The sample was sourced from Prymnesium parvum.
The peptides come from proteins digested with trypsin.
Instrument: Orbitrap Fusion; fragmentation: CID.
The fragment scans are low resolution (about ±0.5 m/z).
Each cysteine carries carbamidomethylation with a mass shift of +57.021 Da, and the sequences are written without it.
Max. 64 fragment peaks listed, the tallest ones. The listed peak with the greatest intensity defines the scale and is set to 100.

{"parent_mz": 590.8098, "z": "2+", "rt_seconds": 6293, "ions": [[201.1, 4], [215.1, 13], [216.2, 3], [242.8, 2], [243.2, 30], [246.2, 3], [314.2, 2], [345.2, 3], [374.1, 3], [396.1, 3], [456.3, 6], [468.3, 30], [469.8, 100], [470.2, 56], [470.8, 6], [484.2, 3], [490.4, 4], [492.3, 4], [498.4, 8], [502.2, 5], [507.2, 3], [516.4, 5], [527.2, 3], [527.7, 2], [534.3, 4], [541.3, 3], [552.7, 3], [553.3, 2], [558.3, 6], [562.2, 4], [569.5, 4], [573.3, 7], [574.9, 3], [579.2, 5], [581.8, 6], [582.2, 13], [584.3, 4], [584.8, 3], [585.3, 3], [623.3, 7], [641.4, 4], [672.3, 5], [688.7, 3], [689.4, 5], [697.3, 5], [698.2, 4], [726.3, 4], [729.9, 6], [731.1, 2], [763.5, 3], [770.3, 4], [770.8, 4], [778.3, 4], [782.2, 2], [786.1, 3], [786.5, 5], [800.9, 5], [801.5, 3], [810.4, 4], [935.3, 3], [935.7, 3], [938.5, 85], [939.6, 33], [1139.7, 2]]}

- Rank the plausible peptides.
  IEPAFMFGLR [99%]

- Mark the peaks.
  345.2: y3, 492.3: y4, 623.3: y5, 938.5: y8, 469.8: y8^2+, 534.3: y9^2+, 243.2: b2, 558.3: b5, 689.4: b6, 215.1: a2, 581.8: parent-18^2+, 939.6: y8 iso1

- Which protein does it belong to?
  Non-specific serine/threonine protein kinase (AB1Y20_022186, A0AB34JIL3), residues 2174 to 2183; the same sequence is also encoded elsewhere (other genes: 1).